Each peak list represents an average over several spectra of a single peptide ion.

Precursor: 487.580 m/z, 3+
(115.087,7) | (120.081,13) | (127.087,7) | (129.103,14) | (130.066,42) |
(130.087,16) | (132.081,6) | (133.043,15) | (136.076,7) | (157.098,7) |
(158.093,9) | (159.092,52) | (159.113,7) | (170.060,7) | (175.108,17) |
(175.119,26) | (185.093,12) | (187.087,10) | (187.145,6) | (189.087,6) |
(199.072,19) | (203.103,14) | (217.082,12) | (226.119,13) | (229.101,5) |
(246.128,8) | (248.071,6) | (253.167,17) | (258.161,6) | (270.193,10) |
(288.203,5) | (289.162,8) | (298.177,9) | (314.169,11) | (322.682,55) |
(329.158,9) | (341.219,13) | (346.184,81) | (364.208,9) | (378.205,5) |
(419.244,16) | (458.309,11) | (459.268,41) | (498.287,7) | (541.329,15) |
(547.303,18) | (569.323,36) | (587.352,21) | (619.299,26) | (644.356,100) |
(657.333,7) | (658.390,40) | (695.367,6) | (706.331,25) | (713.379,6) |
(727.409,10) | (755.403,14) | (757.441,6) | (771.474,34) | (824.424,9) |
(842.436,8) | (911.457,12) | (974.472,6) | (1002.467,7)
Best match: IRPMAWSC[+57.0215]LGGGR
Probability correct: 99%
Mods: carbamidomethylation on C8
Molecular formula: C62H101N21O16S2
Intensity explained: 41%
Cleavages seen: 9 of 12
Order not fixed by the main ion series: I1-R2, P3-M4
Peak labels:
b2-NH3^2	127.087
imm. C(cam)	133.043
y1-NH3	158.093
imm. W	159.092
y1	175.119
b2-NH3	253.167
b2	270.193
y3	289.162
y4-NH3	329.158
y4	346.184
b6^2	378.205
y5	459.268
b4	498.287
a5	541.329
b5	569.323
y6	619.299
y7	706.331
a6	727.409
b6	755.403
b7-H2O	824.424
b7	842.436
a8	974.472
b8	1002.467

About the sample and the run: The sample comes from Escherichia coli. Fragmentation method: HCD.